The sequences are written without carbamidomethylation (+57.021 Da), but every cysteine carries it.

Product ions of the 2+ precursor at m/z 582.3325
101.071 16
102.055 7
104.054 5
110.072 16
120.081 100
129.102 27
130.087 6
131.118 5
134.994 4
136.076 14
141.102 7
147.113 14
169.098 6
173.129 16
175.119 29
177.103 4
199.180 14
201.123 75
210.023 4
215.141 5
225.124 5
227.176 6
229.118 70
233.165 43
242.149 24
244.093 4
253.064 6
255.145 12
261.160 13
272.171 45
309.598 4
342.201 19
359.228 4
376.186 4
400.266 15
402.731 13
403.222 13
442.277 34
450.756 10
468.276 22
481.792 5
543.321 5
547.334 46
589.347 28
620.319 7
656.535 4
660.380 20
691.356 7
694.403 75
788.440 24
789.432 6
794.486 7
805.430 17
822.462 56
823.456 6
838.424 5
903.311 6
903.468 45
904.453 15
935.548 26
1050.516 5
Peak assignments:
y1	175.119
y2	272.171
y3	400.266
y4	547.334
y5	694.403
y6	822.462
y7	935.548
y7 2+	468.276
b2	229.118
b3	342.201
y2-NH3	255.145
y6-NH3	805.430
y6-NH3 2+	403.222
a2	201.123
int. LL-CO	199.180
int. LL	227.176
int. LQ	242.149
imm Q	101.071
imm F	120.081
Call: DLLQFFKPR [very strong]
Elemental formula: C56H86N14O13; Calculated monoisotopic mass: 1162.6499 Da; Mass error: +0.5 ppm; Bond coverage: 7 of 8; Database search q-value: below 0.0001; Protein's organism: Homo sapiens; Observed mass: 1162.650 Da; Residues whose order the peaks leave open: D1-L2

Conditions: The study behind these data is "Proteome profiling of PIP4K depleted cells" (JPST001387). Sample organism: Homo sapiens. Proteins were digested with trypsin. For these measurements the instrument was Q Exactive.